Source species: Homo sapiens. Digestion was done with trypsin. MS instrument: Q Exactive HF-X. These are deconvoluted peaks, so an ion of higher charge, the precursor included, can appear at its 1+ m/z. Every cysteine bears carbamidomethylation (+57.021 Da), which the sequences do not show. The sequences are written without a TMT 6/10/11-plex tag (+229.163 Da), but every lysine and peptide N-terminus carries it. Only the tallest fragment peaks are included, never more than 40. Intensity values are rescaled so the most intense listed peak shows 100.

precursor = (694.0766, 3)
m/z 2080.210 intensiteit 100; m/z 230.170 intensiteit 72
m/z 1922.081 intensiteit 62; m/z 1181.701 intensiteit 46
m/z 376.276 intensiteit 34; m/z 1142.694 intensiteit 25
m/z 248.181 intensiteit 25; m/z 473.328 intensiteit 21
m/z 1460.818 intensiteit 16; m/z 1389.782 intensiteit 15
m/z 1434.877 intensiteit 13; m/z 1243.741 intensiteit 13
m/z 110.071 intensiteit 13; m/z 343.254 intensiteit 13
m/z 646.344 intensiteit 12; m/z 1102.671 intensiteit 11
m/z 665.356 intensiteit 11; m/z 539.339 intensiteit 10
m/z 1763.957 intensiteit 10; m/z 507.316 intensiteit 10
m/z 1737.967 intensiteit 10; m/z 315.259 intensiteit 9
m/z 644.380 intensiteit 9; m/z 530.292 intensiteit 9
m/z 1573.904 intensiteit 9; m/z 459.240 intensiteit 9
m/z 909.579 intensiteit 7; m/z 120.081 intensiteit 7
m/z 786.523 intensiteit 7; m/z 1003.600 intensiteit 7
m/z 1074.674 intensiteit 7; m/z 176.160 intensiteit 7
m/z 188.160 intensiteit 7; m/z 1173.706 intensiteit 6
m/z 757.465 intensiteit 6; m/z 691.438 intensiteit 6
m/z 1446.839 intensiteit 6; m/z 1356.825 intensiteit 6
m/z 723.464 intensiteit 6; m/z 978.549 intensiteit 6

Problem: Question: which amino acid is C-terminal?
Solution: Lysine, written K.

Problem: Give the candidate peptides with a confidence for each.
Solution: IMGDKVASEALMK
Match confidence: near certain, 99%
Competing matches: none close

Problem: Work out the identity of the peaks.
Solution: precursor at 2080.210, whole tag at 230.170, y1 at 376.276, b10 at 1460.818, b9 at 1389.782, y9 at 1434.877, b1 at 343.254, b4 at 646.344, b6 at 1102.671, y2 at 507.316, y12 at 1737.967, a1 at 315.259, b11 at 1573.904, b5 at 1003.600, a6 at 1074.674, b7 at 1173.706, y4 at 691.438, y7 at 978.549

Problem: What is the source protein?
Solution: Periostin (POSTN, Q15063), residues 290 to 302.

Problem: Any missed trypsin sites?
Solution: 1, after K5.